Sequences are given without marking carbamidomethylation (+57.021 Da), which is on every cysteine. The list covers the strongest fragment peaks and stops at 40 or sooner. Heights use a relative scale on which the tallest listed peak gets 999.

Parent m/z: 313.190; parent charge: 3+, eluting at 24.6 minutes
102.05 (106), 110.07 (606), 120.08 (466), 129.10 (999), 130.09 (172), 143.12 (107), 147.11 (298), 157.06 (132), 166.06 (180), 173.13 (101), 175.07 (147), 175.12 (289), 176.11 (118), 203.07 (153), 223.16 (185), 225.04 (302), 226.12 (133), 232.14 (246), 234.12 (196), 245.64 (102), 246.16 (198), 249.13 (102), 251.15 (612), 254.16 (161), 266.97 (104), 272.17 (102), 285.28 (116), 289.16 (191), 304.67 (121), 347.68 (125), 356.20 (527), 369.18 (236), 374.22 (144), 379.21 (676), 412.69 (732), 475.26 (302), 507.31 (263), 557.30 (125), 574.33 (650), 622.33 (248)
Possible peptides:
1. ILHVTQAR - 0.99
Modified residues: none
Molecular formula: C41H72N14O11
Calculated mass: 936.5505 Da
Explained intensity: 28%
Cleavages seen: 6 of 7
Measured neutral mass: 936.548 Da
Order not shown by the fragments: none
Fragment assignments: 110.07 is immonium H; 175.12 is y(1); 246.16 is y(2); 347.68 is y(6)-NH3++; 356.20 is y(6)++; 374.22 is y(3); 475.26 is y(4); 557.30 is y(5)-NH3; 574.33 is y(5)

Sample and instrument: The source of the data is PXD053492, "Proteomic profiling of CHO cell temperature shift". Origin (species): Cricetulus griseus. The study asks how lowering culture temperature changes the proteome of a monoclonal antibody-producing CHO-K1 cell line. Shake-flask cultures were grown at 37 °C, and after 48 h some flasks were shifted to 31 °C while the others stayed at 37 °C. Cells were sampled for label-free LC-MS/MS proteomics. Proteins were subjected to digestion with trypsin. The spectra come from Orbitrap Eclipse, and fragmentation was by HCD.